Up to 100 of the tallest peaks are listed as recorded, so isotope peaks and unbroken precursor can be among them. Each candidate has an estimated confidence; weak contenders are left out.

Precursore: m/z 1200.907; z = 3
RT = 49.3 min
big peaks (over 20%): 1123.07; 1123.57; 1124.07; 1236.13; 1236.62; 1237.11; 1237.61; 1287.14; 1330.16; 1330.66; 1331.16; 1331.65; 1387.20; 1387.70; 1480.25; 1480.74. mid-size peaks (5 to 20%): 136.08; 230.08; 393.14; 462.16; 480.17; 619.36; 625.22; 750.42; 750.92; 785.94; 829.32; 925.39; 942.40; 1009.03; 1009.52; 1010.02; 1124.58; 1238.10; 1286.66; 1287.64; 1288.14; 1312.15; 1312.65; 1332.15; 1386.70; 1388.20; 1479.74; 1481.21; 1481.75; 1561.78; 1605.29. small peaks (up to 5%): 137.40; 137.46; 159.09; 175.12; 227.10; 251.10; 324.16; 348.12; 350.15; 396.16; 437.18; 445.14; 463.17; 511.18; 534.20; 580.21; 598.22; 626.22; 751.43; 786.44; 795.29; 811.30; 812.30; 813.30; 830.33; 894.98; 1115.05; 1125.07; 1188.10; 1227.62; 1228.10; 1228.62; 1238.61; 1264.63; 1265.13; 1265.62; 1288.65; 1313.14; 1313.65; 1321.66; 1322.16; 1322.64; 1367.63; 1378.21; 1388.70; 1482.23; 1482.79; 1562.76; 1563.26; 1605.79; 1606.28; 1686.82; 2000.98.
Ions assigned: 175.12 = y1+ +R | 619.36 = y5+ | 750.42 = y13++ | 785.94 = y14++ +A | 894.98 = y16++ +SM | 1009.03 = y18++ +PM | 1123.07 = y20++ +PM | 1236.13 = y22++ +PE | 1286.66 = y23++ +T | 1330.16 = y24++ +S | 1386.70 = y25++ +L | 1479.74 = y26++ +W | 230.08 = b2+ +ND | 393.14 = b3+ +Y | 480.17 = b4+ +S | 829.32 = b6+ +YW | 942.40 = b7+ +L | 1482.79 = y13-NH3+ | 1321.66 = y24-NH3++ | 1378.21 = y25-NH3++ | 462.16 = b4-H2O+ | 625.22 = b5-H2O+ | 811.30 = b6-H2O+ | 812.30 = b6-NH3+ | 925.39 = b7-NH3+ | 227.10 = int. PE | 251.10 = int. YS | 324.16 = int. PEP | 350.15 = int. YW | 437.18 = int. SYW | 136.08 = imm Y | 159.09 = imm W | 463.17 = b4-H2O+ 13C | 626.22 = b5-H2O+ 13C | 750.92 = y13++ 13C | 751.43 = y13++ 13C2 | 786.44 = y14++ 13C | 830.33 = b6+ 13C | 1009.52 = y18++ 13C | 1010.02 = y18++ 13C2 | 1123.57 = y20++ 13C | 1124.07 = y20++ 13C2 | 1124.58 = y20++ 13C3 | 1236.62 = y22++ 13C | 1237.11 = y22++ 13C2 | 1237.61 = y22++ 13C3 | 1322.16 = y24-NH3++ 13C | 1330.66 = y24++ 13C | 1331.16 = y24++ 13C2 | 1331.65 = y24++ 13C3 | 1387.20 = y25++ 13C | 1387.70 = y25++ 13C2 | 1388.20 = y25++ 13C3
Proposed sequence: NDYSYWLSTPEPMPMSMAPITGENIRPFISR, probability 99%
PTMs: none
Calculated monoisotopic mass: 3599.6887 Da
Explained intensity: 77%
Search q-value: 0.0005
Residues whose order the peaks leave open: N1-D2, P10-E11, P12-M13, P14-M15, S16-M17, P19-R26, P27-S30

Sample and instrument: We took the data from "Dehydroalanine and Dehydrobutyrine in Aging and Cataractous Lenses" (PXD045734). The sample was obtained from Homo sapiens. Experimental condition: material: lens fiber cells; extract: urea-insoluble fraction. The protease here was trypsin. These are HCD spectra acquired on Q Exactive.